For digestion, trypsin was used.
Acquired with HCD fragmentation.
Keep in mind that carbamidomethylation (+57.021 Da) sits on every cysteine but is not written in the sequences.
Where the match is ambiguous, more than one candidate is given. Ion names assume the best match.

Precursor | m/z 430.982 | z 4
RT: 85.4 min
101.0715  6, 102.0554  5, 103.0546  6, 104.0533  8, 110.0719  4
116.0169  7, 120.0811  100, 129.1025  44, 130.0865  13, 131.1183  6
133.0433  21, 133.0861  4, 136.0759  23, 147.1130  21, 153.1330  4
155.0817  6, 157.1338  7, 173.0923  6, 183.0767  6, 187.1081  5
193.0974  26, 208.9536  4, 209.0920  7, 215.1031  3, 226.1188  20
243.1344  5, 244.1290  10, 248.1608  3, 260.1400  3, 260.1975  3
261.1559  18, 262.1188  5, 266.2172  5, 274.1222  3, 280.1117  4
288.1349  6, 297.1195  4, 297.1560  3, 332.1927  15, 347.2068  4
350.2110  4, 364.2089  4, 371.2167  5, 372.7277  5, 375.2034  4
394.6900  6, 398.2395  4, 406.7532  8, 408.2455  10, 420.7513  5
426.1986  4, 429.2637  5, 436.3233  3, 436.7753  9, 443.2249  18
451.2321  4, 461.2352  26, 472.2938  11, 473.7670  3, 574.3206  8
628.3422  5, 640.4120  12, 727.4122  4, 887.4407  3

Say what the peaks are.
147.11,y1 +K
261.16,y2 +N
332.19,y3 +A
461.24,y4 +E
574.32,y5 +L
129.10,b2++ +KK
628.34,b5 +QQD
727.41,b6 +V
364.21,b6++
420.75,b7++ +L
130.09,y1-NH3
244.13,y2-NH3
443.22,y4-H2O
187.11,int(DV-CO)
215.10,int(DV)
243.13,int(LE)
274.12,int(LC)
101.07,Q immonium
102.06,E immonium
120.08,F immonium
133.04,C(cam) immonium

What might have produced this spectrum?
KKQQDVLCFLEANK
Match confidence: high, 99%

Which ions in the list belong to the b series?
b2, b5, b6 and b7.

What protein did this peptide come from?
Adapter Sh3bgrl (Sh3bgrl, Q9JJU8), residues 18 to 31.

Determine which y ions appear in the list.
y1, y2, y3, y4 and y5.

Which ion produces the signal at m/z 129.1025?
Ion b2++ is the peak at m/z 129.1025: the first 2 residues (KK), charge 2+.